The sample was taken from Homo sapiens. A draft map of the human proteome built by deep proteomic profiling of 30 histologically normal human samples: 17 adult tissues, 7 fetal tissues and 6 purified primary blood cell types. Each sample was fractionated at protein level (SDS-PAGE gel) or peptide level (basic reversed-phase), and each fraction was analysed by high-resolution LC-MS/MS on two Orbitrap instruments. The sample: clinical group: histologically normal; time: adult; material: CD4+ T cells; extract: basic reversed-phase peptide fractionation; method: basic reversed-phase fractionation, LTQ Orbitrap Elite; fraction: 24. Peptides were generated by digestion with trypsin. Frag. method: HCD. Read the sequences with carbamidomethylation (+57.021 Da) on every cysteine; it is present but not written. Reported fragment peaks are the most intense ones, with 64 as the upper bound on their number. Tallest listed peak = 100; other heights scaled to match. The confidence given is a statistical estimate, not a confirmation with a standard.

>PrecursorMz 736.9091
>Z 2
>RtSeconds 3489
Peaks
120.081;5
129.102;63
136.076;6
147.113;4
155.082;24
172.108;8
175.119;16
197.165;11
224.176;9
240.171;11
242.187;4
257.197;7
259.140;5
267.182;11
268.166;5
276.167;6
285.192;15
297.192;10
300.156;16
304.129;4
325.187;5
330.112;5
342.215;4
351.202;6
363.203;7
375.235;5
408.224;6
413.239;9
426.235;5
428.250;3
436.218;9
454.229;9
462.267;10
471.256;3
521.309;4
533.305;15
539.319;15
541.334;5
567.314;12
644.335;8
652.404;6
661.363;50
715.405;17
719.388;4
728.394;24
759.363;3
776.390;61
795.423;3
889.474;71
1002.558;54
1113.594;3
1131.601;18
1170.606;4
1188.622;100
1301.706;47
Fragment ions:
1188.62	y11
889.47	y8
776.39	y7
1002.56	y9
661.36	y6
1301.71	y12
728.39	p-NH3(2+)
1131.60	y10
175.12	y1
300.16	internal IGE
533.31	y5
285.19	b2
567.31	b5-NH3
267.18	b2-H2O
462.27	y4
454.23	b4-NH3
413.24	internal IGEL
644.34	y6-NH3
172.11	b1
257.20	a2
276.17	y2
325.19	b3-NH3
268.17	b2-NH3
375.24	y3
259.14	y2-NH3
1170.61	y11-H2O
342.22	b3
759.36	y7-NH3
471.26	b4
795.42	b7-NH3
1113.59	y10-H2O
Peptide call: (+43.01)-KIGELLDQASVTR
Assignment confidence: confident, 99%
Calculated mass: 1471.7995 Da
Precursor mass error: +2.8 ppm
Source protein: ADP-ribosylhydrolase ARH3 (ADPRS, Q9NX46)
Residues: 248-260
Order taken from the database: none